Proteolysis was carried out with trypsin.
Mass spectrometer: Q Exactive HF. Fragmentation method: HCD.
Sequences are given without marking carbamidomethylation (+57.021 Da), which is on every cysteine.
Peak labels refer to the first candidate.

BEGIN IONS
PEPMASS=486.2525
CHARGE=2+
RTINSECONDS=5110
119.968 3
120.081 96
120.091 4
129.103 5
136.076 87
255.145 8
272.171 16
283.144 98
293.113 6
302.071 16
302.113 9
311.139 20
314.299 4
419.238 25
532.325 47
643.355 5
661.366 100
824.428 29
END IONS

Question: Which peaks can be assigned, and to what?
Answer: 272.171 y2 +PR | 419.238 y3 +F | 532.325 y4 +L | 661.366 y5 +E | 824.428 y6 +Y | 311.139 b2 +FY | 255.145 y2-NH3 | 643.355 y5-H2O | 283.144 a2 | 293.113 int YE | 120.081 immonium F | 136.076 immonium Y

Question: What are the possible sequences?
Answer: FYELFPR
Estimated probability: 99%
Not ruled out: none in contention

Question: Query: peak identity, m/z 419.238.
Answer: Identity of m/z 419.238: y3 - the last 3 residues (FPR), charge 1+.